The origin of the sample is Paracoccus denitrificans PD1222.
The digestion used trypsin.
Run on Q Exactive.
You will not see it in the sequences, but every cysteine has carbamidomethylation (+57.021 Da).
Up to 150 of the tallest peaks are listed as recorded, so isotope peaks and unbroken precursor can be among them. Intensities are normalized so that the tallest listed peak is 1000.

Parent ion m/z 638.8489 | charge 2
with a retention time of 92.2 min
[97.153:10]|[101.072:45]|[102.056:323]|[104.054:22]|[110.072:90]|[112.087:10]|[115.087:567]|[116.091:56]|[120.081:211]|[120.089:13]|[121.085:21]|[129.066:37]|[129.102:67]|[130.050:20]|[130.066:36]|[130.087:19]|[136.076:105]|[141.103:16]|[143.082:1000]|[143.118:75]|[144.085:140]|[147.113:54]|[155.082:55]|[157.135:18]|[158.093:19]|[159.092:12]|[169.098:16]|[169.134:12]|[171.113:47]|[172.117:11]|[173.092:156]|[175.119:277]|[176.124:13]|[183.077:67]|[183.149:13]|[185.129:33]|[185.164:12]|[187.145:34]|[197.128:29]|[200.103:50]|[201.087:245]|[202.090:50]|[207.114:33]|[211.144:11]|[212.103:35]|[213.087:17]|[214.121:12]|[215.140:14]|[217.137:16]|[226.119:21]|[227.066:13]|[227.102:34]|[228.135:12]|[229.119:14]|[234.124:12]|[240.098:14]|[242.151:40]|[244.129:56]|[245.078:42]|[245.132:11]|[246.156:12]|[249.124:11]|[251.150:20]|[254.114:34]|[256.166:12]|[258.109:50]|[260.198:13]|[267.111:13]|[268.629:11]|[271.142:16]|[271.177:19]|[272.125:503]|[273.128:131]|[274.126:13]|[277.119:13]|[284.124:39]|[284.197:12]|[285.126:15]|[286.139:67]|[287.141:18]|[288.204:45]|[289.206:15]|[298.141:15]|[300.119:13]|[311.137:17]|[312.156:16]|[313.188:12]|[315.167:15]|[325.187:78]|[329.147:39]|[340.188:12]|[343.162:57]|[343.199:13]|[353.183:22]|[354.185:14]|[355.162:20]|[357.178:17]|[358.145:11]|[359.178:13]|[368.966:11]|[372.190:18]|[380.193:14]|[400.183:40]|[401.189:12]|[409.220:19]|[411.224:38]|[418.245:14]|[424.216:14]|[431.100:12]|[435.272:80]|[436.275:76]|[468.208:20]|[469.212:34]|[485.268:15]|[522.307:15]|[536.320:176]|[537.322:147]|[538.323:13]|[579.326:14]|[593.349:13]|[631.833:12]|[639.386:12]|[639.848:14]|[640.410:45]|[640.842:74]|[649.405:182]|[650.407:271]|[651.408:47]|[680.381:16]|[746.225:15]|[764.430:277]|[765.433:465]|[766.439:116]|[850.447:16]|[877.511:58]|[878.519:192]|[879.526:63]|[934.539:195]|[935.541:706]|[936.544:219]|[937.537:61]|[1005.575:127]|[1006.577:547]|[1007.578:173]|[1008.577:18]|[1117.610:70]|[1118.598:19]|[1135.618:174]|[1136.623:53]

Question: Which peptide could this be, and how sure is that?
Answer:
1. AAEAGLDLTFLR (0.99)

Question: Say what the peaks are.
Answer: y1 +R 175.119, y2 +L 288.204, y3 +F 435.272, y4 +T 536.320, y5 +L 649.405, y6 +D 764.430, y7 +L 877.511, y8 +G 934.539, y9 +A 1005.575, b2 +AA 143.082, b3 +E 272.125, b4 +A 343.162, b5 +G 400.183, y1-NH3 158.093, y2-NH3 271.177, y3-NH3 418.245, b3-H2O 254.114, a2 115.087, a3 244.129, a4 315.167, a5 372.190, internal-AG-CO 101.072, internal-AG 129.066, internal-GL-CO 143.118, internal-GL 171.113, internal-AE-CO 173.092, internal-AE-H2O 183.077, internal-LT-CO 187.145, internal-LT-H2O 197.128, internal-AE 201.087, internal-LT 215.140, internal-LD 229.119, internal-EAG-H2O 240.098, internal-AGL 242.151, internal-TF 249.124, internal-EAG 258.109, internal-GLD 286.139, internal-AEAG 329.147, internal-AGLD 357.178, imm(E) 102.056, imm(R-NH3) 112.087, imm(F) 120.081, a2 iso1 116.091, imm(F) iso1 121.085, b2 iso1 144.085, internal-GL iso1 172.117, y1 iso1 176.124, internal-AE iso1 202.090, a3 iso1 245.132, b3 iso1 273.128, internal-GLD iso1 287.141, y2 iso1 289.206, b5 iso1 401.189

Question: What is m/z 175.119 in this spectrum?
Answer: m/z 175.119 is assigned as y1, that is, the last residue (R), charge 1+.

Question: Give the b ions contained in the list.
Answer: b2, b3, b4 and b5.

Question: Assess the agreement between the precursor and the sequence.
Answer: Using the theoretical m/z of 638.8484, one obtains an error of +0.7 ppm.